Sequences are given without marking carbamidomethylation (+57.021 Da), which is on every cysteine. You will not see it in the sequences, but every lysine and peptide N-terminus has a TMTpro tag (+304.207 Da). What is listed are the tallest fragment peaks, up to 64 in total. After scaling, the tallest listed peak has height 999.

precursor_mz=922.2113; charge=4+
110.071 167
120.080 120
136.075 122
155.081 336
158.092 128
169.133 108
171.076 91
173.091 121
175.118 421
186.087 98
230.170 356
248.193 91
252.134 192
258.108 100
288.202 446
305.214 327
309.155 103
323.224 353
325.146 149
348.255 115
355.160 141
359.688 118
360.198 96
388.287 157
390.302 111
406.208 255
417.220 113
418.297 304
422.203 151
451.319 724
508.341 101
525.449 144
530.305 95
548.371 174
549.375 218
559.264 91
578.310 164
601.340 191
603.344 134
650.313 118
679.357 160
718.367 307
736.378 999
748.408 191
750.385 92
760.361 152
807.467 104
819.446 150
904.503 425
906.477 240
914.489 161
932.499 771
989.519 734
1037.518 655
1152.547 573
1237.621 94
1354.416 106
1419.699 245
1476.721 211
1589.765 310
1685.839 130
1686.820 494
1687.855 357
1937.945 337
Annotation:
175.118	y1
360.198	y3
530.305	y5
601.340	y6
748.408	y7
819.446	y8
906.477	y9
1037.518	y10
1152.547	y11
1419.699	y14
1476.721	y15
1589.765	y16
1686.820	y17
1937.945	y20
578.310	b3
679.357	b4
736.378	b5
932.499	b7
989.519	b8
158.092	y1-NH3
718.367	b5-H2O
914.489	b7-H2O
904.503	a7
155.081	internal GP
171.076	internal P(+15.99)G
186.087	internal GQ
252.134	internal PGP
258.108	internal P(+15.99)GS
309.155	internal GPPG
355.160	internal PP(+15.99)GS
406.208	internal PGPPG
422.203	internal PGPP(+15.99)G
120.080	immonium F
305.214	tag ion
Leading candidate: SGETGPVGPP(+15.99)GSPGPPGPPGPP(+15.99)GPGIDMSAFAGLGQR - unlikely; else SGETGPVGPPGSP(+15.99)GPPGPPGPP(+15.99)GPGIDMSAFAGLGQR - unlikely; else SGETGPVGPPGSPGPP(+15.99)GPPGPP(+15.99)GPGIDMSAFAGLGQR - unlikely; else SGETGPVGPPGSPGPPGPP(+15.99)GPP(+15.99)GPGIDMSAFAGLGQR - unlikely

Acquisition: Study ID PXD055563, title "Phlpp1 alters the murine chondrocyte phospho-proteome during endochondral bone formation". The sample material stems from Mus musculus. Sample conditions: material: chondrocytes; extract: total protein (unenriched); fraction: 02. The protease used was trypsin. Spectra from Orbitrap Fusion Lumos.